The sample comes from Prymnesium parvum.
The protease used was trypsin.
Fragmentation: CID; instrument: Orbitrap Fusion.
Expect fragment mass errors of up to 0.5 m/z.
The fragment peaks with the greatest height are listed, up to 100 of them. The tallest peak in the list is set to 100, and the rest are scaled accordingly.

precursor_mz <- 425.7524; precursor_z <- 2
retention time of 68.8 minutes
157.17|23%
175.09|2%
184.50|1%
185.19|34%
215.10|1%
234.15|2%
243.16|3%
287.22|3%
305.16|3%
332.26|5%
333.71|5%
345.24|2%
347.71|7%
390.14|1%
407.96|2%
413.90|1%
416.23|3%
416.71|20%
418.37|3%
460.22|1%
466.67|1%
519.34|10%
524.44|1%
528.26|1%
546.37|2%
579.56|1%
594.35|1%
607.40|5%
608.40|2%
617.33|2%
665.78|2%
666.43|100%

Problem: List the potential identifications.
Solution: ALFTLASK, secure

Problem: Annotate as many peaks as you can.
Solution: a2 (157.17), b2 (185.19), y2 (234.15), y3-H2O (287.22), y3 (305.16), b3 (332.26), y6²⁺ (333.71), b4-NH3 (416.23), precursor-H2O²⁺ (416.71), y4 (418.37), y5 (519.34), b5 (546.37), y6 (666.43)

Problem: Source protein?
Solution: Malonyl-CoA:ACP transacylase (MAT) domain-containing protein (AB1Y20_004610, A0AB34IYK4), residues 258 to 265.

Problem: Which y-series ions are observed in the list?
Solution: y2, y3, y4, y5 and y6.

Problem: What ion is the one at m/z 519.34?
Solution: Assignment for m/z 519.34: y5, i.e. the last 5 residues (TLASK), charge 1+.